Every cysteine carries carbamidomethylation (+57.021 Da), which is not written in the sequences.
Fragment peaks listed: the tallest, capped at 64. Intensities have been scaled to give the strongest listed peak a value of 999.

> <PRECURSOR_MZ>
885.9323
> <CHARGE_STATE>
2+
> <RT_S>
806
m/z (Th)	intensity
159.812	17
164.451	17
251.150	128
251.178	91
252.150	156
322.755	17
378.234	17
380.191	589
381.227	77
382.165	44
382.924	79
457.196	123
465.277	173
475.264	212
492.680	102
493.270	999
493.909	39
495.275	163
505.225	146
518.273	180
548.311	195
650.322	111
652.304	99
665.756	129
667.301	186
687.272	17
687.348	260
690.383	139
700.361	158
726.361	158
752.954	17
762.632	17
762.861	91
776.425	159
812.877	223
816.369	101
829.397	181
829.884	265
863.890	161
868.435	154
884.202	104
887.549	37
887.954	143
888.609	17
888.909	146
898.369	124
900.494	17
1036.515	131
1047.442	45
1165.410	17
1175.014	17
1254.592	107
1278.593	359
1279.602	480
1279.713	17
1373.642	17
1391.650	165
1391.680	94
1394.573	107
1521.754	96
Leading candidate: LHELPVSCVSMHPHK
Reliability: 0.99
Modified residues: only the fixed ones
Elemental formula: C77H123N23O21S2
Calculated mass: 1769.8705 Da
Mass error: -11.6 ppm
Matched intensity: 49%
Observed mass: 1769.850 Da
Residues whose order the peaks leave open: P5-S7, C8-M11, P13-H14
Fragment assignments: b4 493.270; b3 380.191; y11 iso1 1279.602; y11 1278.593; y12-H2O++ 687.348; b14++ 812.877; b4-H2O 475.264; y14++ 829.397; y4 518.273; a4 465.277; b7 776.425; b2 251.150; y12 1391.680; y3 381.227

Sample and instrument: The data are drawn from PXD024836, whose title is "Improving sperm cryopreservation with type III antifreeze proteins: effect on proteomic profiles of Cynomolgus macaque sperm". The sample: organism: Macaca fascicularis; material: sperm. Digest: trypsin. What were the spectra measured on? timsTOF Pro.